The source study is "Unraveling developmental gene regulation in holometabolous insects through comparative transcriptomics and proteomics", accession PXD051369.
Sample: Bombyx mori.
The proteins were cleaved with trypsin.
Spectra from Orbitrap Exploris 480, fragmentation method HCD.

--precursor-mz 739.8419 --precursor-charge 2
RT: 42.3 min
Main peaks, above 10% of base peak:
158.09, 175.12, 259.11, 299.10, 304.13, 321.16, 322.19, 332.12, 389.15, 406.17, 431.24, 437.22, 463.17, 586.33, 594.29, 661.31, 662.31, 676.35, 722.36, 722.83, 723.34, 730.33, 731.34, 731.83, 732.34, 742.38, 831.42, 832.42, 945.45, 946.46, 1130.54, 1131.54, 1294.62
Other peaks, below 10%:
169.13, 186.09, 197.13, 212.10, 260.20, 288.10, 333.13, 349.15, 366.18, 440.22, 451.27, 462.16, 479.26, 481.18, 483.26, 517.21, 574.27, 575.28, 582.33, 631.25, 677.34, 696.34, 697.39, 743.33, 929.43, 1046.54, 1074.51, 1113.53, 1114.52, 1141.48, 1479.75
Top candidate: [Carbamidomethyl]-QYGQNVASHDFR, more likely than not, 65%
Observed mass: 1477.669 Da
What each peak is: a1 158.09; y1 175.12; b1 186.09; a2 321.16; y2 322.19; b2-NH3 332.12; b2 349.15; b3-NH3 389.15; b3 406.17; y3 437.22; b4-NH3 517.21; y4 574.27; b5-NH3 631.25; y5 661.31; b6-NH3 730.33; precursor-NH3++ 731.34; precursor-NH3++ 13C 731.83; y6 732.34; y7 831.42; y7 13C 832.42; y8 945.45; y10-NH3 1113.53; y10-NH3 13C 1114.52; y10 1130.54